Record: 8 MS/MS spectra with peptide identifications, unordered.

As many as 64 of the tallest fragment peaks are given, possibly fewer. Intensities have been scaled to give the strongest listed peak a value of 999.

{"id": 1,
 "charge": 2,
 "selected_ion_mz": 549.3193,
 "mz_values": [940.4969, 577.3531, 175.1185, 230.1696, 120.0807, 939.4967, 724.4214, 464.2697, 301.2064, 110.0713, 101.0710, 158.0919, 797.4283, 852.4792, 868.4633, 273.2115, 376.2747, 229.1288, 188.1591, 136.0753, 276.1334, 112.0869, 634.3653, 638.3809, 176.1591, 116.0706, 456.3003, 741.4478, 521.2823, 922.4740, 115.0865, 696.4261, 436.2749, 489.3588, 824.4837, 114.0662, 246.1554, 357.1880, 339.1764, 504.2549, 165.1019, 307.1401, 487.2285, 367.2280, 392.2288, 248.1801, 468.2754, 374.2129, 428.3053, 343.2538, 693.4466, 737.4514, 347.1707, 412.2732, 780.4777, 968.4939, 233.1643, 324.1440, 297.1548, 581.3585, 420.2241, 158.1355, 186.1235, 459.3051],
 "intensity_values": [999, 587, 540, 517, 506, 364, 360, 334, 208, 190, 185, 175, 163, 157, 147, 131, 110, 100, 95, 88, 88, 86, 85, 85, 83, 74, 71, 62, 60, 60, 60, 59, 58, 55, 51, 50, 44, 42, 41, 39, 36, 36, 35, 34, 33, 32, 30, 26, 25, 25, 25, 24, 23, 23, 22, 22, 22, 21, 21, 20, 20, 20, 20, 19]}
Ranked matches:
1) [TMT6plex]-AYLFQAR (almost certain)
Intensity explained: 60%
Residues whose order the peaks leave open: none
Assignments:
  175.12 y1+
  246.16 y2+
  374.21 y3+
  521.28 y4+
  634.37 y5+
  797.43 y6+
  301.21 b1+
  464.27 b2+
  577.35 b3+
  724.42 b4+
  852.48 b5+
  158.09 y1-NH3+
  229.13 y2-NH3+
  357.19 y3-NH3+
  504.25 y4-NH3+
  273.21 a1+
  436.27 a2+
  696.43 a4+
  824.48 a5+
  276.13 FQ internal
  347.17 FQA internal
  101.07 imm(Q)
  112.09 imm(R-NH3)
  120.08 imm(F)
  136.08 imm(Y)
  230.17 tag ion

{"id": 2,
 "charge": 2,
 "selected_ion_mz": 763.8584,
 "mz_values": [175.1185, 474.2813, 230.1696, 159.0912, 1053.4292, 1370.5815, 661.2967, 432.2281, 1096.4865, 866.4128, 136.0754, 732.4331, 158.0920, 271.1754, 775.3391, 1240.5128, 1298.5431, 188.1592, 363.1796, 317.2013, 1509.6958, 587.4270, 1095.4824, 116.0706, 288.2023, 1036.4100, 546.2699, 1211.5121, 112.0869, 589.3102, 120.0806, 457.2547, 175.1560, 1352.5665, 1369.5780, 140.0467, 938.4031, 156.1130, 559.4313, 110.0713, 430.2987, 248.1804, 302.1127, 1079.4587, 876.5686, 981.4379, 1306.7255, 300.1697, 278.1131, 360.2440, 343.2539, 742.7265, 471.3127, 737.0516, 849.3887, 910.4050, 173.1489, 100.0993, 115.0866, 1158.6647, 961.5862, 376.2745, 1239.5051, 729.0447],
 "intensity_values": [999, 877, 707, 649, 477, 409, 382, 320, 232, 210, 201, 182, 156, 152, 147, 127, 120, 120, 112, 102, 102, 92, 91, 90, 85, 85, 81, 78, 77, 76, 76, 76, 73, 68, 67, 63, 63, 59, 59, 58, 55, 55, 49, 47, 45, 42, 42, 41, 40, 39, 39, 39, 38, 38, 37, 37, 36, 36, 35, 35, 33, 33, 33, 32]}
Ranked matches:
1) [TMT6plex]-SDNDNYDWIR (almost certain)
Intensity explained: 70%
Residues whose order the peaks leave open: none
Assignments:
  175.12 y1+
  288.20 y2+
  474.28 y3+
  589.31 y4+
  866.41 y6+
  981.44 y7+
  1095.48 y8+
  317.20 b1+
  432.23 b2+
  546.27 b3+
  661.30 b4+
  775.34 b5+
  938.40 b6+
  1053.43 b7+
  1239.51 b8+
  158.09 y1-NH3+
  271.18 y2-NH3+
  457.25 y3-NH3+
  849.39 y6-NH3+
  1036.41 b7-NH3+
  910.41 a6+
  1211.51 a8+
  278.11 NY internal
  300.17 WI internal
  302.11 DW internal
  112.09 imm(R-NH3)
  136.08 imm(Y)
  159.09 imm(W)
  230.17 tag ion

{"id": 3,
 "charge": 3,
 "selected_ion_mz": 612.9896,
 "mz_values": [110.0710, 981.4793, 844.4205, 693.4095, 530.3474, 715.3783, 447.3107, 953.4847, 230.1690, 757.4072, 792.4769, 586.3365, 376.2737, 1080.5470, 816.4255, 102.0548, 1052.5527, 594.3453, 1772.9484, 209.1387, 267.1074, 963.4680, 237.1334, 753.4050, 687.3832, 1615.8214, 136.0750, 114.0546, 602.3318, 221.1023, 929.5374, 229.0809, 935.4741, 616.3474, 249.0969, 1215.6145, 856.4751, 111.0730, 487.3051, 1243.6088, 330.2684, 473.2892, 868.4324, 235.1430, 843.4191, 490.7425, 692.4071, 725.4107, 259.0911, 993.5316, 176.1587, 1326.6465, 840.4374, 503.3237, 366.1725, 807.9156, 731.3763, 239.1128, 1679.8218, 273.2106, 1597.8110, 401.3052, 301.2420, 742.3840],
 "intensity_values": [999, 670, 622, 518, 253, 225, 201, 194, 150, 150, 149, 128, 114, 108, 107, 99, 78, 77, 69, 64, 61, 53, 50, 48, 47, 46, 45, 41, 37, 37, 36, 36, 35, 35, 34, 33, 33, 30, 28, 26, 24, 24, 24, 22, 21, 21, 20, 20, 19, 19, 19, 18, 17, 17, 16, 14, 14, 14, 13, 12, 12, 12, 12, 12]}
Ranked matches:
1) [Acetyl]-ADK[TMT6plex]EEHVYM[Oxidation]AK[TMT6plex] (almost certain)
Intensity explained: 92%
Residues whose order the peaks leave open: none
Assignments:
  376.27 y1+
  447.31 y2+
  594.35 y3+
  757.41 y4+
  856.48 y5+
  993.53 y6+
  114.05 b1+
  229.08 b2+
  586.34 b3+
  715.38 b4+
  844.42 b5+
  981.48 b6+
  1080.55 b7+
  1243.61 b8+
  530.35 y3-CH4SO+
  693.41 y4-CH4SO+
  792.48 y5-CH4SO+
  929.54 y6-CH4SO+
  963.47 b6-H2O+
  1326.65 b9-CH4SO+
  687.38 a4+
  816.43 a5+
  953.48 a6+
  1052.55 a7+
  1215.61 a8+
  209.14 HV-CO internal
  237.13 HV internal
  239.11 EH-CO internal
  249.10 EH-H2O internal
  259.09 EE internal
  267.11 EH internal
  366.17 EHV internal
  473.29 DK[TMT6plex] internal
  487.31 K[TMT6plex]E internal
  602.33 DK[TMT6plex]E internal
  616.35 K[TMT6plex]EE internal
  731.38 DK[TMT6plex]EE internal
  753.41 K[TMT6plex]EEH internal
  102.05 imm(E)
  110.07 imm(H)
  136.08 imm(Y)
  230.17 tag ion
  111.07 imm(H) isotope

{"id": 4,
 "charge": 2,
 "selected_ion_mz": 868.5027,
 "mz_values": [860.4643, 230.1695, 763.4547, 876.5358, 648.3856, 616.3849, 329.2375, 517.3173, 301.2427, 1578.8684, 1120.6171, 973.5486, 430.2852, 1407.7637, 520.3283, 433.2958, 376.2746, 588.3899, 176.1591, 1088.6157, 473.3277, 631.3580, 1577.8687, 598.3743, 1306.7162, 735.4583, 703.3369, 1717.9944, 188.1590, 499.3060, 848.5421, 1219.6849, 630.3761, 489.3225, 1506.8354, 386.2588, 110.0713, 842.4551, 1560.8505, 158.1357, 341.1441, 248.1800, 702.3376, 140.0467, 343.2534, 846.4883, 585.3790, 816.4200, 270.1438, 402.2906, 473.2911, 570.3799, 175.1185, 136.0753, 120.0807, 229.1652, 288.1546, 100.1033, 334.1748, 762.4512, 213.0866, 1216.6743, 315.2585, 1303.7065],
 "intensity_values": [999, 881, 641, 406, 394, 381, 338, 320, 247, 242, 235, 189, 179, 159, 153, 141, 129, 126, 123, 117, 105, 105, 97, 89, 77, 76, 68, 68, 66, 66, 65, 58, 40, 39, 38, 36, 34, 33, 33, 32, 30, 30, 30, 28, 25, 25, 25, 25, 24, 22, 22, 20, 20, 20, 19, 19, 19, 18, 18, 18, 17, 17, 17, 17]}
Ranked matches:
1) [TMT6plex]-VTSVFLPDQSGK[TMT6plex] (almost certain)
Intensity explained: 84%
Residues whose order the peaks leave open: P7-D8
Assignments:
  376.27 y1+
  433.30 y2+
  520.33 y3+
  648.39 y4+
  860.46 y6+
  973.55 y7+
  1120.62 y8+
  1219.68 y9+
  1306.72 y10+
  1407.76 y11+
  329.24 b1+
  430.29 b2+
  517.32 b3+
  616.38 b4+
  763.45 b5+
  876.54 b6+
  1088.62 b8+
  1216.67 b9+
  1303.71 b10+
  630.38 y4-H2O+
  631.36 y4-NH3+
  842.46 y6-H2O+
  499.31 b3-H2O+
  598.37 b4-H2O+
  301.24 a1+
  402.29 a2+
  489.32 a3+
  588.39 a4+
  735.46 a5+
  848.54 a6+
  213.09 PD internal
  270.14 TSV-H2O internal
  288.15 TSV internal
  334.17 SVF internal
  341.14 PDQ internal
  120.08 imm(F)
  230.17 tag ion

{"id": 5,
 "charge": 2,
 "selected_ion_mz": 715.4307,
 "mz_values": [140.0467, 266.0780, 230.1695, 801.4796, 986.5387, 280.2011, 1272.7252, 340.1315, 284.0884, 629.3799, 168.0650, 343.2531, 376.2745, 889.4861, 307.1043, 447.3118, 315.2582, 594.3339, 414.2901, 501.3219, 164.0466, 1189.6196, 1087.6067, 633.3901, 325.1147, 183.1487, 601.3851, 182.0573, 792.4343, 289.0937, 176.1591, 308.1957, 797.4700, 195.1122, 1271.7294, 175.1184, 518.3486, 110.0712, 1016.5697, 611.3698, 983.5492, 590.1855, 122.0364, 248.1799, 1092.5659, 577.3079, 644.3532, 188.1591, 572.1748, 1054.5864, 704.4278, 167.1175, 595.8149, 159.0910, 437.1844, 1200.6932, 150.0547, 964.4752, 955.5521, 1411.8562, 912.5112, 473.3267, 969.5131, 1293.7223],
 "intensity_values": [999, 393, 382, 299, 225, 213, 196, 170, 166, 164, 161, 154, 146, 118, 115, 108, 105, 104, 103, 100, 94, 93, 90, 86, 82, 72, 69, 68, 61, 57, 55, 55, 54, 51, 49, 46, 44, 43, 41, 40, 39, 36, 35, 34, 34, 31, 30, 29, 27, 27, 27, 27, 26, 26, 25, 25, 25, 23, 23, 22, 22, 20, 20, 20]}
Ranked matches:
1) [TMT6plex]-IASQPAWAK[TMT6plex] (almost certain)
Intensity explained: 34%
Residues whose order the peaks leave open: none
Assignments:
  376.27 y1+
  447.31 y2+
  633.39 y3+
  704.43 y4+
  801.48 y5+
  1016.57 y7+
  1087.61 y8+
  343.25 b1+
  414.29 b2+
  501.32 b3+
  629.38 b4+
  797.47 b6+
  983.55 b7+
  1054.59 b8+
  912.51 y6-NH3+
  611.37 b4-H2O+
  315.26 a1+
  473.33 a3+
  601.39 a4+
  955.55 a7+
  159.09 imm(W)
  230.17 tag ion

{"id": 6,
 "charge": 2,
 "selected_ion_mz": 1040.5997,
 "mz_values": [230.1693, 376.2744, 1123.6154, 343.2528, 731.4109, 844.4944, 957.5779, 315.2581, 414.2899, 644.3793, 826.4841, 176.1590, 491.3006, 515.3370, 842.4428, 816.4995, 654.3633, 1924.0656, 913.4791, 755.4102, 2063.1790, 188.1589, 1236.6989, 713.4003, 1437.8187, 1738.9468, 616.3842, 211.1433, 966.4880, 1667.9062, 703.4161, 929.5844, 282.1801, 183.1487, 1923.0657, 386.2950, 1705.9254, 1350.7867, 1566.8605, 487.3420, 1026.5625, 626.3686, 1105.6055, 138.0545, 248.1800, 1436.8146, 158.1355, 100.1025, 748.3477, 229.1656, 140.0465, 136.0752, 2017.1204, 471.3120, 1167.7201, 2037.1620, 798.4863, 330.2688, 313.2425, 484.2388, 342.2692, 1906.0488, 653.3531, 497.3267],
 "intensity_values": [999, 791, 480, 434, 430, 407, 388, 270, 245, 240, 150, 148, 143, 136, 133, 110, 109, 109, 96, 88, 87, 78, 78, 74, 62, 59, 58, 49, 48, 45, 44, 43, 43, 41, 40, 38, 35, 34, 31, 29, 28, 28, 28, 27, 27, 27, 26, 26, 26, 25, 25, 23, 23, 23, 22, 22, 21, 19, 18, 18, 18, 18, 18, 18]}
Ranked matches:
1) [TMT6plex]-IATESLLPLASTYDK[TMT6plex] (almost certain)
Intensity explained: 85%
Residues whose order the peaks leave open: none
Assignments:
  376.27 y1+
  491.30 y2+
  654.36 y3+
  755.41 y4+
  842.44 y5+
  913.48 y6+
  1026.56 y7+
  1123.62 y8+
  1236.70 y9+
  1436.81 y11+
  343.25 b1+
  414.29 b2+
  515.34 b3+
  644.38 b4+
  731.41 b5+
  844.49 b6+
  957.58 b7+
  1167.72 b9+
  1105.61 y8-H2O+
  497.33 b3-H2O+
  626.37 b4-H2O+
  713.40 b5-H2O+
  826.48 b6-H2O+
  315.26 a1+
  386.30 a2+
  487.34 a3+
  616.38 a4+
  703.42 a5+
  816.50 a6+
  929.58 a7+
  183.15 LP-CO internal
  211.14 LP internal
  282.18 PLA internal
  136.08 imm(Y)
  230.17 tag ion

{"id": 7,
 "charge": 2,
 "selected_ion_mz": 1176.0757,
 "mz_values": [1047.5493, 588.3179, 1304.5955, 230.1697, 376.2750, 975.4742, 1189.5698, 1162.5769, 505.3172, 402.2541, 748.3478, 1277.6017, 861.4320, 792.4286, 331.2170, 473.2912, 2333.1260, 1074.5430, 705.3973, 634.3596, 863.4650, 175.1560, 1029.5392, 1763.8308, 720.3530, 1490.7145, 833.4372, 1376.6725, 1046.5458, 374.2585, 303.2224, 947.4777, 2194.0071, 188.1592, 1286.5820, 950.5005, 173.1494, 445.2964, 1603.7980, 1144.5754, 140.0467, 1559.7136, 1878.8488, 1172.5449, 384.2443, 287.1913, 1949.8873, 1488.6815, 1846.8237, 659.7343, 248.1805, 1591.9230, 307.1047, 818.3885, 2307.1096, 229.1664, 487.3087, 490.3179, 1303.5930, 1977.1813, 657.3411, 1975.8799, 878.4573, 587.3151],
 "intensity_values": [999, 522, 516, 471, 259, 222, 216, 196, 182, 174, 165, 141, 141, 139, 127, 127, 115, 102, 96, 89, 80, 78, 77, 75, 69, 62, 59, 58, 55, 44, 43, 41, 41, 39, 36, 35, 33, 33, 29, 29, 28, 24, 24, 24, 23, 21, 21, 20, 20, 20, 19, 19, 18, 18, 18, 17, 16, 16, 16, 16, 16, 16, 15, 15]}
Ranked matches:
1) [TMT6plex]-TAADC[Carbamidomethyl]LNVDDPSASAEEK[TMT6plex] (almost certain)
Intensity explained: 91%
Residues whose order the peaks leave open: none
Assignments:
  376.28 y1+
  505.32 y2+
  634.36 y3+
  705.40 y4+
  792.43 y5+
  863.47 y6+
  950.50 y7+
  1047.55 y8+
  1162.58 y9+
  1277.60 y10+
  1376.67 y11+
  1490.71 y12+
  1603.80 y13+
  1763.83 y14+
  1878.85 y15+
  1949.89 y16+
  331.22 b1+
  402.25 b2+
  473.29 b3+
  588.32 b4+
  748.35 b5+
  861.43 b6+
  975.47 b7+
  1074.54 b8+
  1189.57 b9+
  1304.60 b10+
  1488.68 b12+
  1559.71 b13+
  1846.82 b16+
  1975.88 b17+
  487.31 y2-H2O+
  1029.54 y8-H2O+
  1144.58 y9-H2O+
  384.24 b2-H2O+
  1172.54 b9-NH3+
  1286.58 b10-H2O+
  303.22 a1+
  374.26 a2+
  445.30 a3+
  720.35 a5+
  833.44 a6+
  947.48 a7+
  1046.55 a8+
  230.17 tag ion

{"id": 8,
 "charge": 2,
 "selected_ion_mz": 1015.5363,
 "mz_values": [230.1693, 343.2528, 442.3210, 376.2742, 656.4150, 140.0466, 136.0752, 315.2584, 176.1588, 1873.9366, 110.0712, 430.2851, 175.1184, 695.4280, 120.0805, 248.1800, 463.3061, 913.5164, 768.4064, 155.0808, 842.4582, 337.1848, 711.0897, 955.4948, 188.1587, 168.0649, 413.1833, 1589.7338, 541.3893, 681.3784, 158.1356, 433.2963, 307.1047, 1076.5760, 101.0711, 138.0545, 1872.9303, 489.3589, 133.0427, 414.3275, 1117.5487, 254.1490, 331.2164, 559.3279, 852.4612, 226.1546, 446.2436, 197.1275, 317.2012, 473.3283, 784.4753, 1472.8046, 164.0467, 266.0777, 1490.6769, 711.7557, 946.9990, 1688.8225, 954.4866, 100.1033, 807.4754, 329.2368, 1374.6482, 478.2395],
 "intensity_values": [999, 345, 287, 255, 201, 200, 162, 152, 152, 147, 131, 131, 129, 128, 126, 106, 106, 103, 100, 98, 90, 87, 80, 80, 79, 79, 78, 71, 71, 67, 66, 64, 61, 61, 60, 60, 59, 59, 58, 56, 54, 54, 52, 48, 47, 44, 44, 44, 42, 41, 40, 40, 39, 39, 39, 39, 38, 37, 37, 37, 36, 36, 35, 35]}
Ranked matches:
1) [TMT6plex]-LVVDQEYWSSMSK[TMT6plex] (almost certain)
Intensity explained: 50%
Residues whose order the peaks leave open: S10-M11
Assignments:
  376.27 y1+
  463.31 y2+
  681.38 y4+
  768.41 y5+
  954.49 y6+
  1117.55 y7+
  1374.65 y9+
  343.25 b1+
  442.32 b2+
  541.39 b3+
  656.42 b4+
  784.48 b5+
  913.52 b6+
  1076.58 b7+
  315.26 a1+
  414.33 a2+
  101.07 imm(Q)
  136.08 imm(Y)
  230.17 tag ion

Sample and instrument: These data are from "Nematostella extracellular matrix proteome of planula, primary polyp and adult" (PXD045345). This one is from Nematostella vectensis. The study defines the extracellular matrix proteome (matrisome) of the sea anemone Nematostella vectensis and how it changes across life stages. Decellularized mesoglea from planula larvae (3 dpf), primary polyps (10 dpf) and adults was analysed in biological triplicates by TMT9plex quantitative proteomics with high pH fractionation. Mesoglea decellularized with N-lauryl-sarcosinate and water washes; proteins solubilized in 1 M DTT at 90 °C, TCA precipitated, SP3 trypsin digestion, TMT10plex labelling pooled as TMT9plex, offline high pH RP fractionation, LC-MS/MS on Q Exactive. Protein digestion was performed with trypsin. What were the spectra measured on? Q Exactive.